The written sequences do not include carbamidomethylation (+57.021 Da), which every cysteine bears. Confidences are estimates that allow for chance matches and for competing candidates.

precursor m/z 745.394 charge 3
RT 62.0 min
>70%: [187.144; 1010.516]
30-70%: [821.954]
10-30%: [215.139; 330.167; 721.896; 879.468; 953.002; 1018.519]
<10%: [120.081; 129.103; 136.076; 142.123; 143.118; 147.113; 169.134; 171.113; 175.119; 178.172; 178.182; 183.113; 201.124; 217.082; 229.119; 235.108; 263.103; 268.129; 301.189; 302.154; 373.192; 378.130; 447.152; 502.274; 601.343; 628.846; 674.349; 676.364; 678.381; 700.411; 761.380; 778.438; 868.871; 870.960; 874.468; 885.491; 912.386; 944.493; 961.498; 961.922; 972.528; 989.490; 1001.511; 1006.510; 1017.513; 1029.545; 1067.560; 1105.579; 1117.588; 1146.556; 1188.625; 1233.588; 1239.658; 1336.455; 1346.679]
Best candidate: TIDFDSLTVGRGSGQVVAQQR 99%
PTMs: none
Monoisotopic mass: 2233.1451 Da
Bonds covered: 13 of 20
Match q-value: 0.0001
From protein: Dihydropyrimidinase-related protein 2 (DPYSL2, A0A3Q1MFI5)
Position in protein: 49-69
Protein's organism: Bos taurus
Observed mass: 2233.160 Da
Assignments: imm F 120.081; internal-VA-CO 143.118; internal-VA 171.113; y1 175.119; internal-SL-H2O 183.113; a2 187.144; internal-SL 201.124; b2 215.139; internal-ID 229.119; internal-DF-CO 235.108; internal-DF 263.103; b3 330.167; internal-DFD 378.130; y4 502.274; y5 601.343; y6 700.411; y14++ 721.896; y15++ 778.438; y16++ 821.954; y17-NH3++ 870.960; y17++ 879.468; y8 885.491; y18-NH3++ 944.493; y18++ 953.002; y9 972.528; y19-H2O++ 1001.511; y19++ 1010.516; y10 1029.545; precursor++ 1117.588

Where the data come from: Conditions of this sample: organism: Mus musculus; material: brain; treatment: untreated; extract: MAX glycopeptide enrichment. The digestion used trypsin. These are HCD spectra acquired on Orbitrap Fusion Lumos.